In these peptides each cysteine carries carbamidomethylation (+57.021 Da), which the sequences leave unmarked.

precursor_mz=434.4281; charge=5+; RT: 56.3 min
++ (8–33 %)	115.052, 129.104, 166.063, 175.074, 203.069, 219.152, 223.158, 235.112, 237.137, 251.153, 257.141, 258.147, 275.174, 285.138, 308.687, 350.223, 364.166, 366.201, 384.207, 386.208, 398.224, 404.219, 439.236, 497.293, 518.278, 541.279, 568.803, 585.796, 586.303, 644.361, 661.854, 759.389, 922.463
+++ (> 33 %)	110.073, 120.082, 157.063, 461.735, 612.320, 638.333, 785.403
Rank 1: SN(deam)FVHLFVSTLHFPHEQK [0.99]
Modifications: deamidation on N2
Calculated monoisotopic mass: 2167.0851 Da
Intensity explained: 77%
Protein match: Torsin-1B (TOR1B, O14657)
Position in protein: 133-150
Precursor neutral mass: 2167.104 Da
Order not shown by the fragments: S1-N2, F3-F7, Q17-K18
Fragment assignments: 120.082 = immonium F; 110.073 = immonium H; 638.333 = y5; 612.320 = y10++; 461.735 = y7++; 785.403 = y6; 384.207 = int(FVH); 175.074 = a2; 251.153 = int(HL); 497.293 = int(FVHL); 541.279 = y4; 203.069 = b2; 237.137 = int(VH); 386.208 = y3-H2O; 285.138 = int(HF); 922.463 = y7; 258.147 = y2-NH3; 568.803 = y9++; 661.854 = y11++; 350.223 = int(VHL); 439.236 = int(STLH); 275.174 = y2; 518.278 = y8++; 257.141 = int(HF-CO); 398.224 = int(HLF); 223.158 = int(HL-CO); 404.219 = y3; 129.104 = y1-H2O; 364.166 = int(PHE)

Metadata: The biological source of the sample is Homo sapiens. Proteins were digested with trypsin. Peptides were fragmented with HCD.